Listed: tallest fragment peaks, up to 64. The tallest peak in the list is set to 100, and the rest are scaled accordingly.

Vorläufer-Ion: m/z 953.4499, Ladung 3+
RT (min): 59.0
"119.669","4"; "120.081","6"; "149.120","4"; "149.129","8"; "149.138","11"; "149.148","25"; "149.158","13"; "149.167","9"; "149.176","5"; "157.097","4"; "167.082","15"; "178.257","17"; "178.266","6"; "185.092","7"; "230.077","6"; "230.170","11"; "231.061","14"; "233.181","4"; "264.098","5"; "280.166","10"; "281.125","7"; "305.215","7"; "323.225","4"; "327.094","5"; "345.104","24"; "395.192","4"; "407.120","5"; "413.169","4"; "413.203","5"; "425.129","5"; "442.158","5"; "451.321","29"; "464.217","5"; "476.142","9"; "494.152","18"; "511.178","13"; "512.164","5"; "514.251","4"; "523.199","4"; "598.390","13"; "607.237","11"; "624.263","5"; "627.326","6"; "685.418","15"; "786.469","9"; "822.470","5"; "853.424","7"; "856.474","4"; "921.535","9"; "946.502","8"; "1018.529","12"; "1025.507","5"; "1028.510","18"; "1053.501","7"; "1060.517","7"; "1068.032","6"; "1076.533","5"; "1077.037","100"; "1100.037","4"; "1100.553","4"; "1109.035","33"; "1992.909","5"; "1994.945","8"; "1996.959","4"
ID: DDNPSLPPFERPEAEAM[Oxidation]C[Carbamidomethyl]TSFK[TMTpro]
How sure: medium, 75%
Other possibilities: DDNPSLPP[Oxidation]FERPEAEAMC[Carbamidomethyl]TSFK[TMTpro] - very low, 5%; DDNPSLPPFERP[Oxidation]EAEAMC[Carbamidomethyl]TSFK[TMTpro] - very low, 5%
Precursor neutral mass: 2857.328 Da
What each peak is (first sequence):
m/z 120.081: immonium F
m/z 231.061: b2
m/z 305.215: intact tag
m/z 327.094: b3-H2O
m/z 345.104: b3
m/z 425.129: b4-NH3
m/z 442.158: b4
m/z 451.321: y1
m/z 511.178: b5-H2O
m/z 512.164: b5-NH3
m/z 598.390: y2
m/z 624.263: b6-H2O
m/z 627.326: PPFER internal
m/z 685.418: y3
m/z 786.469: y4
m/z 946.502: y5
m/z 1028.510: y15-CH4SO++
m/z 1060.517: y15++
m/z 1077.037: y16-CH4SO++
m/z 1100.037: y16-H2O++
m/z 1109.035: y16++

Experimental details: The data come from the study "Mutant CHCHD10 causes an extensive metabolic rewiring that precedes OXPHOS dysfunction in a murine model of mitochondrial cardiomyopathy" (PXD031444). Source organism: Mus musculus. Sample conditions: material: heart. For digestion, trypsin was used. Recorded with HCD fragmentation (instrument: Orbitrap Fusion Lumos).